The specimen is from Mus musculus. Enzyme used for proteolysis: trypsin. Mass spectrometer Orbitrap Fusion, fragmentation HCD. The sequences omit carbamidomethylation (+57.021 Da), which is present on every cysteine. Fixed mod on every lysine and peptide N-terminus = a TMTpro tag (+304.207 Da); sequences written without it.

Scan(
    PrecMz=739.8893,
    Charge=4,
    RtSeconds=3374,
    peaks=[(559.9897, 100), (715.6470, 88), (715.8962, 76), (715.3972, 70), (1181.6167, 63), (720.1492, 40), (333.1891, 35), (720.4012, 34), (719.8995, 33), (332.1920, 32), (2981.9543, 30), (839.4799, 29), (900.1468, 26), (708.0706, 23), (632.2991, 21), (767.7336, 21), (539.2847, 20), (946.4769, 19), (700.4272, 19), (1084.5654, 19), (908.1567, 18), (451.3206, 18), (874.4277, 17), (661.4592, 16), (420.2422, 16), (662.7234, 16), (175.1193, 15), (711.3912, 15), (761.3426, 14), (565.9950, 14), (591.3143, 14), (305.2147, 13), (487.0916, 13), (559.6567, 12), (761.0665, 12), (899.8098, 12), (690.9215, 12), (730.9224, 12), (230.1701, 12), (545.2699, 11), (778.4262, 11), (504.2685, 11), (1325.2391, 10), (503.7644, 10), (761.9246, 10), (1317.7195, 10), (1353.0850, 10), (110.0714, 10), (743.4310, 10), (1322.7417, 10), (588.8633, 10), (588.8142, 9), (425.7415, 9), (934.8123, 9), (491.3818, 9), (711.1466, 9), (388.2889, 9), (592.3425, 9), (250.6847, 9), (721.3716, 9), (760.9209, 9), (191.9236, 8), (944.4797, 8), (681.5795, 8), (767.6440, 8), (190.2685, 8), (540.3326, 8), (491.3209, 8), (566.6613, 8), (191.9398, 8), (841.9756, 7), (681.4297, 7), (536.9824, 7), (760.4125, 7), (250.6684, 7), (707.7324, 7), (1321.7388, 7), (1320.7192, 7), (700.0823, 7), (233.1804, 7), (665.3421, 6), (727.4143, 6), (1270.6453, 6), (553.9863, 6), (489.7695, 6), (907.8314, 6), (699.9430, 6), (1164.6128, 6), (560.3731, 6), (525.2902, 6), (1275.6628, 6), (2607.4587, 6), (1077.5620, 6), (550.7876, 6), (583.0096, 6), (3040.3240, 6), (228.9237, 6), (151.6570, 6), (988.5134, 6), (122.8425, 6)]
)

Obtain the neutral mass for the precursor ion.
2955.528 Da, from (m/z − 1.00728) × 4.

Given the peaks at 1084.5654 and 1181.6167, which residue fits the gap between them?
Observed difference: 97.0513. Matching residue: proline (P). Residue mass: 97.0528.

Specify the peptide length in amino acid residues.
It contains 21 residues.

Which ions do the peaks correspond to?
m/z 175.1193: y1
m/z 305.2147: intact tag
m/z 332.1920: b3 2+
m/z 333.1891: y3
m/z 503.7644: b6 2+
m/z 504.2685: b6 2+ isotope
m/z 536.9824: b9 3+
m/z 539.2847: b7 2+
m/z 545.2699: y5
m/z 588.8142: b8 2+
m/z 591.3143: y11 2+
m/z 632.2991: y6
m/z 715.3972: precursor-H3PO4 4+
m/z 715.6470: precursor-H3PO4 4+ isotope
m/z 715.8962: precursor-H3PO4 4+ 2nd isotope
m/z 761.3426: y7
m/z 839.4799: b10-H3PO4 2+
m/z 841.9756: y13-H3PO4 2+
m/z 874.4277: y8
m/z 988.5134: b6-H2O
m/z 1077.5620: b7
m/z 1084.5654: y10
m/z 1181.6167: y11

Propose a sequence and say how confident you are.
  RSDSQQAVKS(+79.97)PPLLESPDASR [near certain, 99%]

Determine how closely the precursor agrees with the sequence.
The error is -1.1 ppm relative to the theoretical m/z of 739.8901.

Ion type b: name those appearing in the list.
b3, b6, b7, b8 and b9.